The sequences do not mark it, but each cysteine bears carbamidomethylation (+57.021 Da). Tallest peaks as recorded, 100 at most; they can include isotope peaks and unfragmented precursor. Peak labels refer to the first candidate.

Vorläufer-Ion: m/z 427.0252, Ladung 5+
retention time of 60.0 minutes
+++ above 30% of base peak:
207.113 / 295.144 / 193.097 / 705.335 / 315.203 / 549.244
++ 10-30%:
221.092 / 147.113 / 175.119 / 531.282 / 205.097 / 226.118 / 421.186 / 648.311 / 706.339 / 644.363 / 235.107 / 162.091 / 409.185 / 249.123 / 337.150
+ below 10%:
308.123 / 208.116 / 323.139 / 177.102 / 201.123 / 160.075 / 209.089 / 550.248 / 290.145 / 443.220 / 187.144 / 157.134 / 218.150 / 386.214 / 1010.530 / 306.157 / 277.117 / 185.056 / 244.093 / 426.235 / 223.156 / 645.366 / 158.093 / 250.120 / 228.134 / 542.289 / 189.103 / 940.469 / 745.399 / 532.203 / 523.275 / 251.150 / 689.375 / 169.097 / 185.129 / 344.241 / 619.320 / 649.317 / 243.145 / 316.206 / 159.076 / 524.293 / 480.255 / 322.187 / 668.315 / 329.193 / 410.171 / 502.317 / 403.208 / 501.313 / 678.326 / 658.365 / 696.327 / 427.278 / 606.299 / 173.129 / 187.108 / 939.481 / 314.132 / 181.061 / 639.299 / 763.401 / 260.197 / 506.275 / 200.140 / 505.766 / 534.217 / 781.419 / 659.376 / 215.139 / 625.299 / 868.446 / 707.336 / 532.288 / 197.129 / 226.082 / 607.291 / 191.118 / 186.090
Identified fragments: y1 +K at 147.113 | y2 +A at 218.150 | y3 +P at 315.203 | y5 +SE at 531.282 | y6 +L at 644.363 | y7 +H at 781.419 | y8 +S at 868.446 | y9 +A at 939.481 | y10 +A at 1010.530 | y10(2+) at 505.766 | y15(2+) at 763.401 | b2 +SF at 235.107 | b5 +ENK at 606.299 | y2-H2O at 200.140 | y2-NH3 at 201.123 | y4-H2O at 426.235 | y18-NH3(2+) at 940.469 | a2 at 207.113 | internal PAH at 306.157 | internal SEP at 314.132 | internal AHI at 322.187 | internal PPAH at 403.208 | a2+i at 208.116 | y3+i at 316.206 | y5+i at 532.288 | y6+i at 645.366
First choice: SFENKPPAHIAASHLSEPAK
Conf.: 99%
Monoisotopic mass: 2130.0858 Da
Precursor error: +1.8 ppm
Bond coverage: 11 of 19
From protein: Tight junction protein 1 (TJP1, Q07157)
Order not fixed by the main ion series: S1-F2, E3-K5, P6-I10, S16-E17

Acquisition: The sample originates from Homo sapiens. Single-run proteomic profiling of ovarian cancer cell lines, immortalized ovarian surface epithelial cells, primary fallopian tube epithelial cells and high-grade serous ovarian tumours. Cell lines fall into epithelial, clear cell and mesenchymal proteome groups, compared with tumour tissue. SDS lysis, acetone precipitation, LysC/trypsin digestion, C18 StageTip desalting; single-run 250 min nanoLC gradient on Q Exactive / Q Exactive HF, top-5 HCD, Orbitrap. The sample: material: cell line; strain: JHOS2. Proteins were cut into peptides with trypsin. Peptides were fragmented with HCD.